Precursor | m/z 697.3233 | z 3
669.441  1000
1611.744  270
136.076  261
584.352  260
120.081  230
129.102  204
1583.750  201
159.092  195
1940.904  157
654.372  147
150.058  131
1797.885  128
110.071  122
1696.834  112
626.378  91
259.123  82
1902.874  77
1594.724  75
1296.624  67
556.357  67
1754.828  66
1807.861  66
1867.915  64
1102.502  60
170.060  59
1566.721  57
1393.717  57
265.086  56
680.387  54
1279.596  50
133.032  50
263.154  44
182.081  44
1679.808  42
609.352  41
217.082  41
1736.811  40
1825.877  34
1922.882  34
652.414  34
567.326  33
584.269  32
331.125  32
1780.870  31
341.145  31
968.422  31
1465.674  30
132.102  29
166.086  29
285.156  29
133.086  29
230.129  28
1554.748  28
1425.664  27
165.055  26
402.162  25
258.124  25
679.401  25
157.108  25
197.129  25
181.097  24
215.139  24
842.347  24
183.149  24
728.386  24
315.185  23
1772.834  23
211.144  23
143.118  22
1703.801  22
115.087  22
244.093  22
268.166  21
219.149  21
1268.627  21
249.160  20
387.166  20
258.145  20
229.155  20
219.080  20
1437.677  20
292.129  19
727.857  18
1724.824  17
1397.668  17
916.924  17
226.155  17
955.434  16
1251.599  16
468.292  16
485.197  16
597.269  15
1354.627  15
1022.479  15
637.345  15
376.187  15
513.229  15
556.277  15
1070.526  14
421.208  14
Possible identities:
#1 WAEWQGRRPEWELTDM, 99%
PTMs: none
Chemical formula: C94H132N26O27S
Intensity explained: 29%
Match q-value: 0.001
Protein's organism: Homo sapiens
Order not fixed by the main ion series: W1-A2, W4-R8, P9-E10, W11-E12
Matched peaks:
ion	m/z
y1	150.058
imm. W	159.092
a2	230.129
b2	258.124
y2	265.086
b3	387.166
y14^2	916.924
b8	1070.526
a10	1268.627
b10-NH3	1279.596
b10	1296.624
b11-NH3	1465.674
a12	1583.750
b12-NH3	1594.724
b12	1611.744
a13	1696.834
y13	1703.801
b13	1724.824
a14	1797.885
b14-H2O	1807.861
b14	1825.877
b15-H2O	1922.882
b15	1940.904

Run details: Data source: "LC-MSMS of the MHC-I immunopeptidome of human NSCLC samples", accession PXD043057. Sample organism: Homo sapiens. Sample conditions: material: lung tumor tissue; clinical group: non-small cell lung carcinoma; extract: MHC class I immunoprecipitation (W6/32), eluted peptides. These are peptides measured without any protease digest. The instrument in this experiment was orbitrap.